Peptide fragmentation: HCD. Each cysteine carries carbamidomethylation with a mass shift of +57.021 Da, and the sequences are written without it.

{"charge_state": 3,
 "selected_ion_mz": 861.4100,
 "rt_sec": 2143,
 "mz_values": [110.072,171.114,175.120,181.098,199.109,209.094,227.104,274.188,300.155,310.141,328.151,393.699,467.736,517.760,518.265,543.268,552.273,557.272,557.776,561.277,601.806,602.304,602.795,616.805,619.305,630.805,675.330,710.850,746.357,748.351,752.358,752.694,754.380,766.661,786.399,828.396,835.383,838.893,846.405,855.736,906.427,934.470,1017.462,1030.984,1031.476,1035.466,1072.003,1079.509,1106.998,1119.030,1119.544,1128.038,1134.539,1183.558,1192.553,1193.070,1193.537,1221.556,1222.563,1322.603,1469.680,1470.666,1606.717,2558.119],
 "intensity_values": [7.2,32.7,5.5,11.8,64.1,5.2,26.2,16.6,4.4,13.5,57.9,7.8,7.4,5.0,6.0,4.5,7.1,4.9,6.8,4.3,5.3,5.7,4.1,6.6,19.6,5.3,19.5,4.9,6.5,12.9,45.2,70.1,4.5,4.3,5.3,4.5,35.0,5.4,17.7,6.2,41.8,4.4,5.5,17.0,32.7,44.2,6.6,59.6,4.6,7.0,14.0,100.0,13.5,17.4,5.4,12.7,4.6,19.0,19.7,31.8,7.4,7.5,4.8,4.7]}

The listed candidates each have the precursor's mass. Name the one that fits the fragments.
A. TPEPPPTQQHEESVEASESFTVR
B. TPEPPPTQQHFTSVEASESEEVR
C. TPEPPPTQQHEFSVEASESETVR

Candidate B: TPEPPPTQQHFTSVEASESEEVR.

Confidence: near certain
Assignments: 1128.038 y20++ | 752.694 y20+++ 13C | 199.109 b2 | 1079.509 y19++ | 328.151 b3 | 752.358 y20+++ | 1035.466 y9 | 906.427 y8 | 835.383 y7 | 171.114 a2 | 1322.603 y12 | 227.104 internal-PE | 1222.563 y11 13C | 619.305 b6 | 1221.556 y11 | 1183.558 y21-H2O++ | 1030.984 y18++ | 274.188 y2 | 310.141 b3-H2O | 1134.539 y10 | 748.351 y6 | 181.098 b2-H2O | 1469.680 y13 | 110.072 imm H | 1119.030 y20-H2O++ | 557.776 b10++ 13C | 855.736 precursor-NH3+++ | 518.265 internal-PEPPP | 175.120 y1 | 1017.462 y9-H2O | 838.893 b15++ | 1192.553 y21++ | 630.805 b11++ | 209.094 internal-PE-H2O | 557.272 b10++ | 300.155 a3